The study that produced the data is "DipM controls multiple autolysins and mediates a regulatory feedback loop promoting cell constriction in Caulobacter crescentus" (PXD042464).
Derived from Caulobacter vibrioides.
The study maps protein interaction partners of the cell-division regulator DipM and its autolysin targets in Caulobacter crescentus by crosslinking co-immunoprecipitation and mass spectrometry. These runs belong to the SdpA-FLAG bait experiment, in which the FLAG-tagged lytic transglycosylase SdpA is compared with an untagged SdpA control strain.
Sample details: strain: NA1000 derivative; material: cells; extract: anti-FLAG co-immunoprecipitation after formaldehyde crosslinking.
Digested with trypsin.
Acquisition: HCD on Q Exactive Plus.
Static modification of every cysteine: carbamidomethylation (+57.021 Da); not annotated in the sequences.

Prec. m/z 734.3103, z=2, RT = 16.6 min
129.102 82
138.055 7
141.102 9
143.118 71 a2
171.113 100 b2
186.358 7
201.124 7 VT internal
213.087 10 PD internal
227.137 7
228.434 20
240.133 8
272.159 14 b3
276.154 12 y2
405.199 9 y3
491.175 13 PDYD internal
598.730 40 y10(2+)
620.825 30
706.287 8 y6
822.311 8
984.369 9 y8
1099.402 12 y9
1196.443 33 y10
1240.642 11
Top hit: AVTPDYDADDEKE
How sure: high, 99%
Chemical formula: C61H90N14O28 | Precursor error: +0.8 ppm | Share of listed intensity explained: 64% | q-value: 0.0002 | Species: Caulobacter vibrioides | Measured neutral mass: 1466.606 Da | Stretches of unproven order: A1-V2, Y6-D7, A8-D10, K12-E13